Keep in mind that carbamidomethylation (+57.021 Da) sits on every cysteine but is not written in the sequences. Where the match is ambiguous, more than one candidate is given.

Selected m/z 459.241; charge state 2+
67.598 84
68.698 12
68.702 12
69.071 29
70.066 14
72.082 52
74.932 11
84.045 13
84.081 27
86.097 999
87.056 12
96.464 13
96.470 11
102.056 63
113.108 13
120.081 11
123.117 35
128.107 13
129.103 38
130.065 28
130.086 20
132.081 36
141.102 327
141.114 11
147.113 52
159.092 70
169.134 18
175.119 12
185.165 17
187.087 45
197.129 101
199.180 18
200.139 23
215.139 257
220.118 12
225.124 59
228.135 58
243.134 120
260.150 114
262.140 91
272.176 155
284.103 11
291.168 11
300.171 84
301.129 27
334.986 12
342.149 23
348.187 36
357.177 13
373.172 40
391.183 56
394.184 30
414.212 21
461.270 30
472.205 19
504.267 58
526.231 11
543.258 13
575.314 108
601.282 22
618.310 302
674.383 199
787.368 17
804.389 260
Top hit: IWNLEDK
Probability: 0.99
Not ruled out: none found
Intensity explained: 67%; Bonds covered: 6 of 6; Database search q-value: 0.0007; From protein: Small ribosomal subunit protein RACK1 (WBGene00096829, A0A8R1Y7N3); Position in protein: 264-270; Taxon: Pristionchus pacificus; Order taken from the database: none
Matched peaks: 84.045 = imm. E-H2O | 84.081 = imm. K-NH3 | 86.097 = imm. L/I | 87.056 = imm. N | 102.056 = imm. E | 129.103 = y1-H2O | 130.086 = y1-NH3 | 147.113 = y1 | 159.092 = imm. W | 200.139 = int. NL-CO | 215.139 = int. LE-CO | 225.124 = int. LE-H2O | 228.135 = int. NL | 243.134 = int. LE | 262.140 = y2 | 272.176 = a2 | 300.171 = b2 | 301.129 = int. WN | 357.177 = int. NLE | 373.172 = y3-H2O | 391.183 = y3 | 394.184 = y6-NH3++ | 414.212 = b3 | 472.205 = int. NLED | 504.267 = y4 | 543.258 = int. WNLE | 601.282 = y5-NH3 | 618.310 = y5 | 787.368 = y6-NH3 | 804.389 = y6

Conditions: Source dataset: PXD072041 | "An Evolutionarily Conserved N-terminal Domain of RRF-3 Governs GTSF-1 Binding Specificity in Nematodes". Species listed for the study: Caenorhabditis briggsae and Pristionchus pacificus. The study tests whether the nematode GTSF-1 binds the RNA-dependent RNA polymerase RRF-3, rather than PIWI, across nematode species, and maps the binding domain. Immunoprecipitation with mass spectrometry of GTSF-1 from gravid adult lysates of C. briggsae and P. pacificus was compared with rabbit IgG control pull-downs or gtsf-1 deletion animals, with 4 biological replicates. Sample conditions: material: whole animals (gravid adults); genotype: wild type; treatment: IgG control (rabbit IgG); time: adult; extract: immunoprecipitation. Protein cleavage by trypsin. MS/MS on Q Exactive Plus, fragmentation by HCD.